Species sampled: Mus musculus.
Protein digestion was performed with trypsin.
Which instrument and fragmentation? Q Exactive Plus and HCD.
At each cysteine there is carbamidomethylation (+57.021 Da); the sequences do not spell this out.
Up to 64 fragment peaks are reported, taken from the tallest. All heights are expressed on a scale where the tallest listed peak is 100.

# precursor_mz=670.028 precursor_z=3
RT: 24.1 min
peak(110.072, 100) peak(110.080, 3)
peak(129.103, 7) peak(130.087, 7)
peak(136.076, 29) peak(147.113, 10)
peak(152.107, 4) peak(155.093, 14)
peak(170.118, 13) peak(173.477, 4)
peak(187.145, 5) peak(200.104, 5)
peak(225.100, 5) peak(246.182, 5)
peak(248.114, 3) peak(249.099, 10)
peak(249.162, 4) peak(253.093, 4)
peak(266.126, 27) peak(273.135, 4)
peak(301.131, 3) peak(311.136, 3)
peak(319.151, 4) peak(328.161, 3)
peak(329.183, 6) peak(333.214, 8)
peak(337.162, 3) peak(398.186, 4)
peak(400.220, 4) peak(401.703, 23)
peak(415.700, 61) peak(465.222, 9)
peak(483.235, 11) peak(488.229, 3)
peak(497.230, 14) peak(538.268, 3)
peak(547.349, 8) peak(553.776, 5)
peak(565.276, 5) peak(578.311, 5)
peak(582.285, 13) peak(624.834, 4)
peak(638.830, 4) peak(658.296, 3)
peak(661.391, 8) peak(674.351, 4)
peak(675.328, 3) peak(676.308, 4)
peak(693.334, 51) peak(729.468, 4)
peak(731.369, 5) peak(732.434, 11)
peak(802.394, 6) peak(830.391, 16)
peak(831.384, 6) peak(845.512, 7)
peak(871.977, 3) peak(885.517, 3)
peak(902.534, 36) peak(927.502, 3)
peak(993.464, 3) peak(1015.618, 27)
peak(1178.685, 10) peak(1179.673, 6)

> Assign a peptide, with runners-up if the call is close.
HQAQIDHYLGLANK(+86.04)SVK 0.90

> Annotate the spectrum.
147.11  y1
246.18  y2
333.21  y3
547.35  y4
661.39  y5
732.43  y6
845.51  y7
902.53  y8
1015.62  y9
1178.69  y10
871.98  y15^2
266.13  b2
337.16  b3
465.22  b4
578.31  b5
693.33  b6
830.39  b7
415.70  b7^2
993.46  b8
497.23  b8^2
553.78  b9^2
582.29  b10^2
638.83  b11^2
674.35  b12^2
731.37  b13^2
129.10  y1-H2O
130.09  y1-NH3
885.52  y8-NH3
927.50  y16-NH3^2
248.11  b2-H2O
249.10  b2-NH3
319.15  b3-H2O
675.33  b6-H2O
676.31  b6-NH3
488.23  b8-H2O^2
802.39  a7
200.10  internal QA
225.10  internal DH-CO
253.09  internal DH
273.14  internal HY-CO
301.13  internal HY
328.16  internal QAQ
329.18  internal NK(+86.04)
400.22  internal ANK(+86.04)
110.07  imm(H)
136.08  imm(Y)

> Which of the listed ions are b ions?
b2, b3, b4, b5, b6, b7, b8, b9, b10, b11, b12 and b13.

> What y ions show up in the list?
y1, y2, y3, y4, y5, y6, y7, y8, y9, y10 and y15.